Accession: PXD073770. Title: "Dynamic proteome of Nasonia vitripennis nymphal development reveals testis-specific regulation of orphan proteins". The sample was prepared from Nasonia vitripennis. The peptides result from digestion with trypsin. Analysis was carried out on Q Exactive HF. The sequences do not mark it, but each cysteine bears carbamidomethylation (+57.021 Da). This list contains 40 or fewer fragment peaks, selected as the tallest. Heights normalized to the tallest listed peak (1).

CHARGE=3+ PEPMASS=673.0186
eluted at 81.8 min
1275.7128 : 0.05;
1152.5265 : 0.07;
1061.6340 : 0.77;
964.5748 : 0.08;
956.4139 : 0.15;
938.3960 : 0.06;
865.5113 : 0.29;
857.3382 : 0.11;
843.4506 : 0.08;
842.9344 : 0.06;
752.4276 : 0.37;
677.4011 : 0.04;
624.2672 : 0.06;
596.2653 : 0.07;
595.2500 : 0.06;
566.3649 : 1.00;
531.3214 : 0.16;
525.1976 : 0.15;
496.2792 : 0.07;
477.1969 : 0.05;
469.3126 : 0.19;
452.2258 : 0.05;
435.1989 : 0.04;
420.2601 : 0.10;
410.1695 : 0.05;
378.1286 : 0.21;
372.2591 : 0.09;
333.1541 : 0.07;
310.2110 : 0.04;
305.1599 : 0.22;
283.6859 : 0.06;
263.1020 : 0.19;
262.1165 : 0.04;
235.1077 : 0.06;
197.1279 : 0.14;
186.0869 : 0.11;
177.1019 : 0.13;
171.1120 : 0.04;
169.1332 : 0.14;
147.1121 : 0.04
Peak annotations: 566.3649 -> y5; 1061.6340 -> y10; 752.4276 -> y7; 865.5113 -> y8; 305.1599 -> a4; 378.1286 -> internal DFD; 469.3126 -> y4; 263.1020 -> internal FD; 531.3214 -> y10²⁺; 525.1976 -> internal FDFD; 956.4139 -> b9; 197.1279 -> internal VP; 169.1332 -> internal VP-CO; 857.3382 -> b8; 186.0869 -> b3; 420.2601 -> internal PPPK; 372.2591 -> y3; 964.5748 -> y9; 333.1541 -> b4; 1152.5265 -> b11; 283.6859 -> y5²⁺; 235.1077 -> internal FD-CO; 938.3960 -> b9-H2O; 595.2500 -> b6; 410.1695 -> internal FFD; 477.1969 -> internal DFDV; 1275.7128 -> y12; 147.1121 -> y1; 310.2110 -> internal PVI; 677.4011 -> y6-H2O; 262.1165 -> internal GGF; 171.1120 -> internal IG
ID: AGGFFDFDVPVIGEPPPKK
Certainty: near certain
Chemical formula: C97H141N21O26
Monoisotopic mass: 2016.0357 Da
Precursor error: -0.8 ppm
Matched intensity: 90%
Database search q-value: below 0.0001
Observed mass: 2016.034 Da
Stretches of unproven order: A1-G3, F5-D6, G13-E14, P17-K18